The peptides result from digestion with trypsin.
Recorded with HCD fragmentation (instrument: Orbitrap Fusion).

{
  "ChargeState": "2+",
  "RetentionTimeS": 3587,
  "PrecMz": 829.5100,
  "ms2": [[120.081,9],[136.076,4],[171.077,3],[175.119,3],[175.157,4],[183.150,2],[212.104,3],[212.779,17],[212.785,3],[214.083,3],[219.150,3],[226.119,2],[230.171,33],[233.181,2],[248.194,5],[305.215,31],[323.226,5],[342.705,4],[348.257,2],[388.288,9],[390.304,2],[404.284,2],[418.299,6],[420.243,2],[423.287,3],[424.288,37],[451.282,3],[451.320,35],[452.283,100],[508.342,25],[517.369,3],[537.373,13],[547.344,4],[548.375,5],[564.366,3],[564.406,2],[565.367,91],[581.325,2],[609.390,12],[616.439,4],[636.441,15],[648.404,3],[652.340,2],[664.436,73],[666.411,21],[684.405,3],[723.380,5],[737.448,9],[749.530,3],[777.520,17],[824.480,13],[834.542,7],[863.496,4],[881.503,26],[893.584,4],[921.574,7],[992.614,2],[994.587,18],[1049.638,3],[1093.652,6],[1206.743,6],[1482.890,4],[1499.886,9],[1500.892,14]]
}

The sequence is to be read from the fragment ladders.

In neutral form, the 2+ precursor at m/z 829.5100 has a mass of 1657.005 Da.

y ladder, starting at 19.018 for water plus a proton, read from the C-terminus:
y1 451.320: +432.302 = K(+304.21)
y2 508.342: +57.022 = G
y3 609.390: +101.048 = T
y4 666.411: +57.021 = G
y5 737.448: +71.037 = A
y6 824.480: +87.032 = S
y7 881.503: +57.023 = G
y8 994.587: +113.084 = L/I
y9 1093.652: +99.065 = V
y10 1206.743: +113.091 = L/I
Delta (MH+ - last y): 451.27 = F with the terminal +304.21

Reading from the N-terminal end, the b series starts at a proton (1.007):
b1 452.283: +451.276 = F with the terminal +304.21
b2 565.367: +113.084 = L/I
b3 664.436: +99.069 = V
b4 777.520: +113.084 = L/I
b5 834.542: +57.022 = G
b6 921.574: +87.032 = S
b7 992.614: +71.040 = A
b8 1049.638: +57.024 = G
What is left from the last b ion to MH+ less water: 590.36 = an unassigned stretch

Peptide: [TMTpro]-FLVIGSAGTGK[TMTpro] | calculated mass: 1657.006 Da. These steps cannot tell L from I.

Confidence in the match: 99%
Fragment annotation: 120.081: imm(F), 305.215: intact tag, 424.288: a1, 451.320: y1, 452.283: b1, 508.342: y2, 537.373: a2, 565.367: b2, 609.390: y3, 636.441: a3, 648.404: y4-H2O, 664.436: b3, 666.411: y4, 737.448: y5, 749.530: a4, 777.520: b4, 824.480: y6, 834.542: b5, 863.496: y7-H2O, 881.503: y7, 893.584: a6, 921.574: b6, 992.614: b7, 994.587: y8, 1049.638: b8, 1093.652: y9, 1206.743: y10